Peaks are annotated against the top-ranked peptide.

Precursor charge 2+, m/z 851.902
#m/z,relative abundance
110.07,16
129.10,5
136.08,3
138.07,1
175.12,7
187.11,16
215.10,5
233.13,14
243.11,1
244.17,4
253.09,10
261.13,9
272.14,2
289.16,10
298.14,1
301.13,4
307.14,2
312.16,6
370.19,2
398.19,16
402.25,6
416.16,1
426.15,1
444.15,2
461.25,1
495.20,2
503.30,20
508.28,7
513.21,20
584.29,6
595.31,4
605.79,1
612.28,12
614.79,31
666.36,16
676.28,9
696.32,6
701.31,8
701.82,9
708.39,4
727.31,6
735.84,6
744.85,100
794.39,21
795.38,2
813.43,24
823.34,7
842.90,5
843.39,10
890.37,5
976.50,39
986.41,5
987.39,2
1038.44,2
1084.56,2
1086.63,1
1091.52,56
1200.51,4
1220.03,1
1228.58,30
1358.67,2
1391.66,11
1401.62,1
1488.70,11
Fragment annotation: 175.12 y1 +R | 289.16 y2 +N | 402.25 y3 +I | 503.30 y4 +T | 666.36 y5 +Y | 813.43 y6 +F | 976.50 y7 +Y | 1091.52 y8 +D | 1228.58 y9 +H | 614.79 y9++ | 1391.66 y10 +Y | 696.32 y10++ | 1488.70 y11 +P | 744.85 y11++ | 794.39 y12++ +V | 215.10 b2 +DV | 312.16 b3 +P | 612.28 b5 +YH | 727.31 b6 +D | 890.37 b7 +Y | 1200.51 b9 +FY | 272.14 y2-NH3 | 605.79 y9-H2O++ | 735.84 y11-H2O++ | 187.11 a2 | 584.29 a5 | 842.90 precursor-H2O++ | 843.39 precursor-NH3++ | 233.13 int(PY-CO) | 253.09 int(HD) | 261.13 int(PY) | 301.13 int(YH) | 398.19 int(PYH) | 416.16 int(YHD) | 513.21 int(PYHD) | 676.28 int(PYHDY) | 823.34 int(PYHDYF) | 110.07 H immonium | 136.08 Y immonium
Rank 1: DVPYHDYFYTINR 99%
Modified residues: none | Theoretical neutral mass: 1701.7787 Da | Explained intensity: 89% | Protein: Protein Aster-B (GRAMD1B, Q3KR37) | Precursor neutral mass: 1701.789 Da

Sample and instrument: Organism of origin: Homo sapiens. The fragments were produced by HCD.